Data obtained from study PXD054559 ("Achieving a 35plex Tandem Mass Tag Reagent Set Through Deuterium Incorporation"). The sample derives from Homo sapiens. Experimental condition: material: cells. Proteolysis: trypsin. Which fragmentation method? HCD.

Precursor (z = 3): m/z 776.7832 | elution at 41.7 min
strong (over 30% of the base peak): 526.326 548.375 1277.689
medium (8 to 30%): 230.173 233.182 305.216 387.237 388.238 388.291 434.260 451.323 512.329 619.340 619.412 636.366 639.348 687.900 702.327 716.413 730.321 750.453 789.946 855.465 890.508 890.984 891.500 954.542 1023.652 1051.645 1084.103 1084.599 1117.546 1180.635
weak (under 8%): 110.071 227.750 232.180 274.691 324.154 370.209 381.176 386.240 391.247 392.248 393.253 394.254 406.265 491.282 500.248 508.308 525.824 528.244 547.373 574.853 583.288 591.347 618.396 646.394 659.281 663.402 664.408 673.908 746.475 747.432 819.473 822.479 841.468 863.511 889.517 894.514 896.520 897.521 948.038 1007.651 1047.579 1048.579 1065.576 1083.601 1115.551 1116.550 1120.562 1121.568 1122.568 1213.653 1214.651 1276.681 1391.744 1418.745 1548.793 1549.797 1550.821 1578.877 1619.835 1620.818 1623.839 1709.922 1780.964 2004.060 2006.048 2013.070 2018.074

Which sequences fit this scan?
- (tmtpro)-EGQK(tmtpro)PPEGFMAPK(tmtpro)	90%

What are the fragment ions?
y(2) at 548.375, y(9) at 1277.689, b(4)^2 at 526.326, y(3) at 619.412, b(4) at 1051.645, intact tag at 305.216, b(3) at 619.340, b(1) at 434.260, y(1) at 451.323, y(9)^2 at 639.348, b(9)^2 at 789.946, y(4) at 750.453, b(10)^2 at 855.465, y(6) at 954.542, b(11)^2 at 890.984, y(8) at 1180.635, b(7)^2 at 687.900, a(4) at 1023.652, b(8)^2 at 716.413, y(5) at 897.521, a(3) at 591.347, b(5)^2 at 574.853, int(GQK(tmtpro)) at 618.396, int(PPEGF) at 528.244, b(2) at 491.282, b(10) at 1709.922, int(PPE) at 324.154, a(1) at 406.265, y(2)^2 at 274.691, y(12)^2 at 948.038, y(7)-18 at 1065.576, int(PPEG) at 381.176, b(11) at 1780.964, b(9) at 1578.877

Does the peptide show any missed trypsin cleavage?
No.

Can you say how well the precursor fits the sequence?
With a calculated m/z of 776.7783, the error comes to +6.4 ppm.

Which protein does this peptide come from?
Bifunctional 3'-phosphoadenosine 5'-phosphosulfate synthase 1 (PAPSS1, O43252), residues 597 to 609.